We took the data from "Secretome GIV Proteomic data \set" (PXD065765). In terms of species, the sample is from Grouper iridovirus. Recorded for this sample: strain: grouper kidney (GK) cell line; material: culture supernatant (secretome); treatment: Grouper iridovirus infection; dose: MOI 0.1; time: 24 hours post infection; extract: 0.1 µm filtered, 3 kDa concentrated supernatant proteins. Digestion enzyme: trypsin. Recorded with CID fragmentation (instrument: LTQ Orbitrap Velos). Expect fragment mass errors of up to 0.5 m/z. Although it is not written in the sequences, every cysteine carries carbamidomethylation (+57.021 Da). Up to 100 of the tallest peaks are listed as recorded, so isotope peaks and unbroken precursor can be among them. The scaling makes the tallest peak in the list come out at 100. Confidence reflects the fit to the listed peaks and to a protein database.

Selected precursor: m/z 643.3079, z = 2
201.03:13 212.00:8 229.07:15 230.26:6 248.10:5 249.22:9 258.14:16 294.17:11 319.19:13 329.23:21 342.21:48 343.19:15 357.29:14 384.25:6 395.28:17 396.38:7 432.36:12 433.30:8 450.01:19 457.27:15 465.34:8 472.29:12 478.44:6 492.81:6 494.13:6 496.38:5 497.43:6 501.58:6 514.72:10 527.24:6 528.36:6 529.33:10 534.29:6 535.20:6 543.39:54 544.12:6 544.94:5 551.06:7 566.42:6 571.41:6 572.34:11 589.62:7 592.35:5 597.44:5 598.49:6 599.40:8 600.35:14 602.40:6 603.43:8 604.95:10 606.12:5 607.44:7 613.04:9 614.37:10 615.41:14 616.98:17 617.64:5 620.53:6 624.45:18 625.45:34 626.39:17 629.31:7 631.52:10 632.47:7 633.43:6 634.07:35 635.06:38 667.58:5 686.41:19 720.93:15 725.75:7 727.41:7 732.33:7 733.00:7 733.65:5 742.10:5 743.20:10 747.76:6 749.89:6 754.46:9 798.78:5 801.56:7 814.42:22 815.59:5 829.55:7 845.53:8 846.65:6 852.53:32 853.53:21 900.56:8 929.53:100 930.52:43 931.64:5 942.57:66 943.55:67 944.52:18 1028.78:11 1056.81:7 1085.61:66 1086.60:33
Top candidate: SLGVDQNDYFK [confident]
Calculated monoisotopic mass: 1284.5986 Da | Precursor error: +2.0 ppm | Matched intensity: 35% | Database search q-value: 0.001 | Precursor neutral mass: 1284.601 Da | Order not shown by the fragments: S1-L2, F10-K11
Peak annotations: 258.14 -> b_3, 294.17 -> y_2, 329.23 -> a_4, 357.29 -> b_4, 457.27 -> y_3, 472.29 -> b_5, 514.72 -> y_8++, 543.39 -> y_9++, 572.34 -> y_4, 600.35 -> b_6, 634.07 -> parent-H2O++, 686.41 -> y_5, 814.42 -> y_6, 815.59 -> y_6 isotope, 829.55 -> b_8, 929.53 -> y_7, 930.52 -> y_7 isotope, 1085.61 -> y_9, 1086.60 -> y_9 isotope